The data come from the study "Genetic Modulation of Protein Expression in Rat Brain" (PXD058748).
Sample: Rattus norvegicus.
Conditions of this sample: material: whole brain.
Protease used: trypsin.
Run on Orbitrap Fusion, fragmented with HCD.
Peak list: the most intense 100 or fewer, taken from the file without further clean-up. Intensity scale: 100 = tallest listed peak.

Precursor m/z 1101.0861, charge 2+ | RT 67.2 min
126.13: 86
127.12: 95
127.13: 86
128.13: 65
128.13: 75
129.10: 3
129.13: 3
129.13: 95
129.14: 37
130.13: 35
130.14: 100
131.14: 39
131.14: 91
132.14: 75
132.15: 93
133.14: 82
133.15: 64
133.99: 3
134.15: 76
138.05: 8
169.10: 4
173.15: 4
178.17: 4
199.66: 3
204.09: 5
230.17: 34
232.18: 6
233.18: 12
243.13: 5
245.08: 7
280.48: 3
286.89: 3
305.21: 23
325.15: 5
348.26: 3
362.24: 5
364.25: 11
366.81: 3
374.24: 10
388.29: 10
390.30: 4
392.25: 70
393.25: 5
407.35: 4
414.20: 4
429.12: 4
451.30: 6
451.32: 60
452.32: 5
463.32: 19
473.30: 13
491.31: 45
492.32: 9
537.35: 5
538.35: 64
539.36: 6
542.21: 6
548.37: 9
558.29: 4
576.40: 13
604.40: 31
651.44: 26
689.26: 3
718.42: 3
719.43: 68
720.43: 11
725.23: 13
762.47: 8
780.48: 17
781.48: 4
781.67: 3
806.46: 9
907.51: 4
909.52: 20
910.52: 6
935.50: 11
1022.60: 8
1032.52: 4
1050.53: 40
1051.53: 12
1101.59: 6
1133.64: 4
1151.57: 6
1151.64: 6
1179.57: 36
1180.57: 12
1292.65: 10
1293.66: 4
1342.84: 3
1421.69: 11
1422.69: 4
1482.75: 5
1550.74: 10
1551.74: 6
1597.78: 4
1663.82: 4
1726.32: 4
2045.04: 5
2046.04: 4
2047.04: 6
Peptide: (+304.21)-SVLDSEDEIEELSK(+304.21) (99%)
Modifications: a TMTpro tag on the N-terminus and a TMTpro tag on K14; Share of listed intensity explained: 90%; Cleavages seen: 13 of 13; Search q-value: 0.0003; Organism: Rattus norvegicus; Measured neutral mass: 2200.158 Da
Ions assigned: reporter 126.13; reporter 127.12; reporter 127.13; reporter 128.13; reporter 128.13; reporter 129.13; reporter 129.13; reporter 129.14; reporter 130.13; reporter 130.14; reporter 131.14; reporter 131.14; reporter 132.14; reporter 132.15; reporter 133.14; reporter 133.15; reporter 134.15; internal-EI 243.13; internal-ED 245.08; intact tag 305.21; a1+ 364.25; b1+ 392.25; b1+ M+1 393.25; y1+ 451.32; y1+ M+1 452.32; a2+ 463.32; b2-H2O+ 473.30; b2+ 491.31; b2+ M+1 492.32; y2+ 538.35; y2+ M+1 539.36; a3+ 576.40; b3+ 604.40; y3+ 651.44; b4+ 719.43; b4+ M+1 720.43; y4-H2O+ 762.47; y4+ 780.48; y4+ M+1 781.48; b5+ 806.46; a6+ 907.51; y5+ 909.52; y5+ M+1 910.52; b6+ 935.50; y6+ 1022.60; b7-H2O+ 1032.52; b7+ 1050.53; b7+ M+1 1051.53; y7-H2O+ 1133.64; a8+ 1151.57; y7+ 1151.64; b8+ 1179.57; b8+ M+1 1180.57; b9+ 1292.65; b9+ M+1 1293.66; b10+ 1421.69; b10+ M+1 1422.69; y10+ 1482.75; b11+ 1550.74; b11+ M+1 1551.74; y11+ 1597.78; b12+ 1663.82